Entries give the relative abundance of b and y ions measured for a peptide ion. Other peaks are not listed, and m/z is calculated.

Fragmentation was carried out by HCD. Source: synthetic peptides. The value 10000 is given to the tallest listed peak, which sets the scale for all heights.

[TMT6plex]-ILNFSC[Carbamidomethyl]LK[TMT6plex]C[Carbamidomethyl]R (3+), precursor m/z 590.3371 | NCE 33
* 175.119/4600 [y1]
* 335.150/800 [y2]
* 343.254/7598 [b1]
* 346.707/500 [y3^2+]
* 403.249/1200 [y4^2+]
* 456.338/2300 [b2]
* 483.265/800 [y5^2+]
* 526.781/1500 [y6^2+]
* 570.381/6201 [b3]
* 600.315/2400 [y7^2+]
* 657.336/3799 [y8^2+]
* 692.407/800 [y3]
* 713.878/10000 [y9^2+]
* 717.450/3201 [b4]
* 717.931/5200 [b8^2+]
* 797.946/6001 [b9^2+]
* 804.482/1600 [b5]
* 805.492/2500 [y4]
* 964.512/1100 [b6]
* 965.522/800 [y5]

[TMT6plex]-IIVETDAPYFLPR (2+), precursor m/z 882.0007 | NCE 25
* 343.254/3999 [b1]
* 456.338/3999 [b2]
* 555.407/2000 [b3]
* 863.477/10000 [y7]
* 900.524/7998 [b6]
* 1307.663/2000 [y11]
* 1420.747/3999 [y12]

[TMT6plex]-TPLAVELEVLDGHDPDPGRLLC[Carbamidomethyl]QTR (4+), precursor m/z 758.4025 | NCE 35
* 175.119/300 [y1]
* 331.218/700 [b1]
* 522.260/100 [y13^3+]
* 541.355/600 [b3]
* 550.803/10000 [y9^2+]
* 564.256/100 [y4]
* 612.392/2400 [b4]
* 617.304/100 [y16^3+]
* 650.327/100 [y17^3+]
* 656.843/2500 [y11^2+]
* 677.340/200 [y5]
* 711.460/1600 [b5]
* 714.357/200 [y12^2+]
* 782.886/100 [y13^2+]
* 790.424/200 [y6]
* 802.448/100 [b13^2+]
* 811.397/1000 [y14^2+]
* 840.503/2600 [b6]
* 859.962/800 [b14^2+]
* 868.910/900 [y15^2+]
* 925.452/700 [y16^2+]
* 953.587/500 [b7]
* 966.002/900 [b16^2+]
* 974.987/400 [y17^2+]
* 1039.508/300 [y18^2+]
* 1082.630/1100 [b8]
* 1096.050/100 [y19^2+]
* 1100.599/1200 [y9]
* 1181.698/400 [b9]
* 1294.782/100 [b10]
* 1312.679/200 [y11]
* 1409.809/200 [b11]
* 1466.830/100 [b12]

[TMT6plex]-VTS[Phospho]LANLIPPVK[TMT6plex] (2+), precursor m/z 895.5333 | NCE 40
* 329.239/1600 [b1]
* 376.276/2500 [y1]
* 430.286/700 [b2]
* 475.344/300 [y2]
* 572.397/2100 [y3]
* 669.450/10000 [y4]
* 781.406/100 [b5]
* 782.534/400 [y5]
* 895.449/500 [b6]
* 1008.533/200 [b7]

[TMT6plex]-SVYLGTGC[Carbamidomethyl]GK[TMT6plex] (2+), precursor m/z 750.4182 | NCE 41
* 317.202/10000 [b1]
* 376.276/3301 [y1]
* 416.271/8799 [b2]
* 433.297/2800 [y2]
* 579.334/9302 [b3]
* 593.328/1899 [y3]
* 650.349/3201 [y4]
* 692.418/2700 [b4]
* 749.440/1801 [b5]
* 751.397/2000 [y5]
* 808.418/6802 [y6]
* 850.487/600 [b6]
* 907.509/500 [b7]
* 921.503/3601 [y7]
* 1067.539/500 [b8]
* 1084.566/2500 [y8]
* 1124.561/800 [b9]
* 1183.634/500 [y9]

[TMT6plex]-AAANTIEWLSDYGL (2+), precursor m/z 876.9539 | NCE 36
* 132.102/100 [y1]
* 189.123/400 [y2]
* 301.207/400 [b1]
* 352.187/500 [y3]
* 372.244/700 [b2]
* 443.282/700 [b3]
* 557.324/1000 [b4]
* 658.372/3601 [b5]
* 771.456/2600 [b6]
* 900.499/10000 [b7]
* 1086.578/1400 [b8]
* 1199.662/200 [b9]
* 1401.721/400 [b11]

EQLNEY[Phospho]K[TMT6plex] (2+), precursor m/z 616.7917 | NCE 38
* 258.108/7402 [b2]
* 371.193/600 [b3]
* 376.276/10000 [y1]
* 431.699/1400 [y4^2+]
* 488.241/400 [y5^2+]
* 619.305/8799 [y2]
* 748.348/3501 [y3]
* 862.391/7100 [y4]
* 975.475/3401 [y5]